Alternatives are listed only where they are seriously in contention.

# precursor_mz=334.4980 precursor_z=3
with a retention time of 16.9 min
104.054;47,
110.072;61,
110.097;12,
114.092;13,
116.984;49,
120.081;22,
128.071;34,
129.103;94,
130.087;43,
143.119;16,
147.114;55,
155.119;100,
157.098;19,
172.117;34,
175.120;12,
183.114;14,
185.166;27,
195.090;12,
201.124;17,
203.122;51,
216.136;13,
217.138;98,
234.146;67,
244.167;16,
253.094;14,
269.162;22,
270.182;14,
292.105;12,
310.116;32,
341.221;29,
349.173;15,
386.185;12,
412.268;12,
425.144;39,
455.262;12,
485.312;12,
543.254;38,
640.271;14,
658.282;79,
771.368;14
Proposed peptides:
- VMIDGHDSK 0.99
Modifications: none
Formula: C41H68N12O15S
Precursor mass error: +7.4 ppm
Species: Homo sapiens
Precursor neutral mass: 1000.472 Da
Peak annotations: 104.054 [imm. M], 110.072 [imm. H], 129.103 [y1-H2O], 130.087 [y1-NH3], 147.114 [y1], 203.122 [a2], 216.136 [y2-H2O], 234.146 [y2], 310.116 [int(DGH)], 349.173 [y3], 386.185 [y7²⁺], 425.144 [int(DGHD)], 543.254 [y5], 640.271 [y6-H2O], 658.282 [y6], 771.368 [y7]

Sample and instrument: Derived from Homo sapiens. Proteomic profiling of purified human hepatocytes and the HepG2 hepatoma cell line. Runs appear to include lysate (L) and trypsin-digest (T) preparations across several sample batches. Cleaved with trypsin. Fragmentation | HCD.